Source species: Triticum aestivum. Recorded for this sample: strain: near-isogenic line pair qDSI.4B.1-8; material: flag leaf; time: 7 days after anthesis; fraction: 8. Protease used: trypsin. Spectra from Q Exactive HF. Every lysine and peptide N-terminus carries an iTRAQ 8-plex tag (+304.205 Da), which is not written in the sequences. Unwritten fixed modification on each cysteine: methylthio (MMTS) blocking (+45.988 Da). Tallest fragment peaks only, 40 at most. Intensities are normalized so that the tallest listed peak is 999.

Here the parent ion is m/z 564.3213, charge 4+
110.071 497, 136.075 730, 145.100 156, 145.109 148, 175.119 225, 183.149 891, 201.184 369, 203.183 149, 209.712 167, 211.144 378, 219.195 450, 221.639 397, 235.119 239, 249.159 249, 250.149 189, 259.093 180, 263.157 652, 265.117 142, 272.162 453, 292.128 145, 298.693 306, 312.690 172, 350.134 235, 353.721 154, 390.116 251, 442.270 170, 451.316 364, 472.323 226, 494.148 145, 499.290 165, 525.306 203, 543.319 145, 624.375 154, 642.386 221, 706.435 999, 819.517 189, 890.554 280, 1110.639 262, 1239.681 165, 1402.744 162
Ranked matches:
1) HTVPIYEGYALPHAILR 0.99
Theoretical neutral mass: 2253.2577 Da
Bonds covered: 11 of 16
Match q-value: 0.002
Cleavage: one end was not made by the enzyme
Identified fragments: 706.44 -> y6, 183.15 -> internal PI-CO, 136.08 -> immonium Y, 263.16 -> b2-H2O 2+, 110.07 -> immonium H, 272.16 -> b2 2+, 221.64 -> b1 2+, 211.14 -> internal PI, 890.55 -> y8, 1110.64 -> y10, 235.12 -> internal PH, 350.13 -> internal YEG, 472.32 -> y4, 175.12 -> y1, 642.39 -> b3, 525.31 -> b2-H2O, 819.52 -> y7, 312.69 -> b3-H2O 2+, 442.27 -> b1, 1239.68 -> y11, 499.29 -> b6-H2O 2+, 1402.74 -> y12, 624.38 -> b3-H2O, 353.72 -> y6 2+, 292.13 -> internal GYA, 543.32 -> b2